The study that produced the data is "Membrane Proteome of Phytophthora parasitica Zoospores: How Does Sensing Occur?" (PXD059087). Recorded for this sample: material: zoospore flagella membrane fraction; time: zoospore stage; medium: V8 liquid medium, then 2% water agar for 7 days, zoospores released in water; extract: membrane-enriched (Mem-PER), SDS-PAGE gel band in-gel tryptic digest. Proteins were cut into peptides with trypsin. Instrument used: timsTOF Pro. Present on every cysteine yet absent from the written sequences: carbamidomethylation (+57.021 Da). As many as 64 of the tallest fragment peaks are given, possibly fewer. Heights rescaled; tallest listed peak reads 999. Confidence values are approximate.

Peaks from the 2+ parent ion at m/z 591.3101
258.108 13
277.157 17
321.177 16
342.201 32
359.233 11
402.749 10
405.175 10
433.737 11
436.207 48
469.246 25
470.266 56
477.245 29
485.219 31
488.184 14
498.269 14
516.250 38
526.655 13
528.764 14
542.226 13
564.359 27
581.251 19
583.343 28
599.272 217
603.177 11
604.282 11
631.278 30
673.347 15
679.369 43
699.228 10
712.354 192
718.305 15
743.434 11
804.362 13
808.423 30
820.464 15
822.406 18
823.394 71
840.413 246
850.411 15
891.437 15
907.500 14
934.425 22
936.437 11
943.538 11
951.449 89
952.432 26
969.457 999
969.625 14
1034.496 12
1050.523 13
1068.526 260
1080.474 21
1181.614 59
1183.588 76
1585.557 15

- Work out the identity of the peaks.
  258.108 int EQ, 277.157 int LY, 321.177 y3, 342.201 b3, 436.207 y4, 470.266 b4, 581.251 y5-H2O, 583.343 b5, 599.272 y5, 712.354 y6, 822.406 y7-H2O, 823.394 y7-NH3, 840.413 y7, 951.449 y8-H2O, 952.432 y8-NH3, 969.457 y8, 1050.523 y9-H2O, 1068.526 y9, 1181.614 parent

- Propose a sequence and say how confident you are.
  IVEQLYDSSK 99%

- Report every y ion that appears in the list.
  y3, y4, y5, y6, y7, y8 and y9.

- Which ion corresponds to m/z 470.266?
  m/z 470.266 is identified as b4, representing the first 4 residues (IVEQ), charge 1+.